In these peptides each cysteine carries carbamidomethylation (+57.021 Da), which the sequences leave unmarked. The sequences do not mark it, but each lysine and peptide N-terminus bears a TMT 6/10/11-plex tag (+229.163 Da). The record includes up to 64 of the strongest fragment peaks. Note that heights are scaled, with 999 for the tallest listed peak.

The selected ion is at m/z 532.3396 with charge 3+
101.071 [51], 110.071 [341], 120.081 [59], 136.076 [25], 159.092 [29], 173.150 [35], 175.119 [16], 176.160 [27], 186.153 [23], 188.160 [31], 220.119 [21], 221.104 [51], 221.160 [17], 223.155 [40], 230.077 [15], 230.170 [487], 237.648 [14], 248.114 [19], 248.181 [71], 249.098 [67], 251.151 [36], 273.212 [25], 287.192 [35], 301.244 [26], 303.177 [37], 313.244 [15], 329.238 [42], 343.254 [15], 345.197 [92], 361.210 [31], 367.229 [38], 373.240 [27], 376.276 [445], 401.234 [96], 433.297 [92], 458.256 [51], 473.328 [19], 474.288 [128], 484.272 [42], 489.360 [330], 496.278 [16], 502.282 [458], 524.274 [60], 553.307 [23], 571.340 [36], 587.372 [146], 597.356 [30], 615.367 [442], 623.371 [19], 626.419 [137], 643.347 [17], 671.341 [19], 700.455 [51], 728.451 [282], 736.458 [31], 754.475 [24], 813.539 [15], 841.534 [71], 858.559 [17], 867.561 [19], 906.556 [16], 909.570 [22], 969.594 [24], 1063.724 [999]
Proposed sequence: GNTLLLQHLK (prob. 99%)
Molecular formula: C67[13C]8H129N17[15N]2O18
Theoretical neutral mass: 1593.9972 Da
Mass error: -0.1 ppm
Protein match: Ubiquitin-conjugating enzyme E2 Q1 (UBE2Q1, Q7Z7E8)
Position in protein: 141-150
Neutral mass: 1593.997 Da
Stretches of unproven order: none
Annotated peaks:
y1: 376.276
y2: 489.360
y3: 626.419
y4: 754.475
y5: 867.561
b1: 287.192
b2: 401.234
b3: 502.282
b4: 615.367
b5: 728.451
b6: 841.534
b7: 969.594
b3-H2O: 484.272
b4-H2O: 597.356
a2: 373.240
a3: 474.288
a4: 587.372
a5: 700.455
a6: 813.539
int. HL-CO: 223.155
int. HL: 251.151
immonium Q: 101.071
immonium H: 110.071
tag ion: 230.170

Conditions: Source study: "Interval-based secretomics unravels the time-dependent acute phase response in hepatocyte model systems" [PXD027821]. The material is from Homo sapiens. Conditions of this sample: material: secretome (cell culture supernatant). Protease: trypsin. MS/MS acquired on Q Exactive.